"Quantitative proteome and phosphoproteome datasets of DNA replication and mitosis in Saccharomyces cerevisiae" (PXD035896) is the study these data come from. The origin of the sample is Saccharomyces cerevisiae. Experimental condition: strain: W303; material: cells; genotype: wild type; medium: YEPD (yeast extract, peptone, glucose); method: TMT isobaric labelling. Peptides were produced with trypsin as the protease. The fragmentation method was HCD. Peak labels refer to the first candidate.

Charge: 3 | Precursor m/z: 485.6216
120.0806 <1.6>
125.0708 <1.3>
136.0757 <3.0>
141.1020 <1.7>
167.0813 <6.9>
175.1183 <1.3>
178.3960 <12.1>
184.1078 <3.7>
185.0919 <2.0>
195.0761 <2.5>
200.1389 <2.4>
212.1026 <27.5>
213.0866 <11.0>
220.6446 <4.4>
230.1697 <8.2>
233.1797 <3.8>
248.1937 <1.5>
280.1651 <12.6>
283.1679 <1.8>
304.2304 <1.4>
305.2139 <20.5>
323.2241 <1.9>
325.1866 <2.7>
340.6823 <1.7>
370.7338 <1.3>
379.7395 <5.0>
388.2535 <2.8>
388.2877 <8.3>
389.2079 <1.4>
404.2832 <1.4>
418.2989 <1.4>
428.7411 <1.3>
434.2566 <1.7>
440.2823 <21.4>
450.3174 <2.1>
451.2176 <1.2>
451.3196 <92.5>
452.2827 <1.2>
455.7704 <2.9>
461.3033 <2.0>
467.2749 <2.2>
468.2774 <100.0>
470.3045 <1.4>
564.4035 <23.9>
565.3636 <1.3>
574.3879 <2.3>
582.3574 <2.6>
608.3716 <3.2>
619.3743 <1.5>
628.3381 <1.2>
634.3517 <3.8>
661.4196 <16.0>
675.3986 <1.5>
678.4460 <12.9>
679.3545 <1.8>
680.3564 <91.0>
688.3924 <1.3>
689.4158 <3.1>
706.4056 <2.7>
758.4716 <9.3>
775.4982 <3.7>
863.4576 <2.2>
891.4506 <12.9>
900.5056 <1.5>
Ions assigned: y1 451.3196; y2 564.4035; y3 678.4460; y4 775.4982; y4²⁺ 388.2535; b1 468.2774; b3 680.3564; b5 891.4506; y3-NH3 661.4196; y4-NH3 758.4716; y4-NH3²⁺ 379.7395; a1 440.2823; a5 863.4576; int. PN-CO 184.1078; int. PD-CO 185.0919; int. PN 212.1026; int. PD 213.0866; int. PNI 325.1866; imm Y 136.0757; intact tag 305.2139
Suggested sequence: (+304.21)-YPDPNIK(+304.21) - 99%
PTMs: a TMTpro tag on the N-terminus and a TMTpro tag on K7; Monoisotopic mass: 1453.8426 Da; Matched intensity: 79%; Bond coverage: 5 of 6; Source protein: Small ribosomal subunit protein eS4B (RPS4B, P0CX36); Location: 149-155; Residues whose order the peaks leave open: P2-D3